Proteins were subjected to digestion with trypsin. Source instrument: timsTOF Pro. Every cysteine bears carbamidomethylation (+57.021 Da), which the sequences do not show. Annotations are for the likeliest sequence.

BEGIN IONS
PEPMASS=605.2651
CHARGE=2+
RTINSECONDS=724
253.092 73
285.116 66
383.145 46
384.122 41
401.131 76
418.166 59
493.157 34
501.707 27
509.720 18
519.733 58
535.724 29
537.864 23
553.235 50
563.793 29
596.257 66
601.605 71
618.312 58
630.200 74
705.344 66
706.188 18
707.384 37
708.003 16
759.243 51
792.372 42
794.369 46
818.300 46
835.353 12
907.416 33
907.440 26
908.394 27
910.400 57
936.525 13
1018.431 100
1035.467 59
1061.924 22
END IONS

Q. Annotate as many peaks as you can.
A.
mz,ion
618.312,y5
705.344,y6
792.372,y7
907.416,y8
1035.467,y9
1018.431,y9-NH3
509.720,y9-NH3++
553.235,y10-NH3++
285.116,b3-H2O
401.131,b4-NH3
596.257,precursor-H2O++

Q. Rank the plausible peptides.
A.
* SSQDSSDQDLK (firm)

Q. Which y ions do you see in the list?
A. y5, y6, y7, y8 and y9.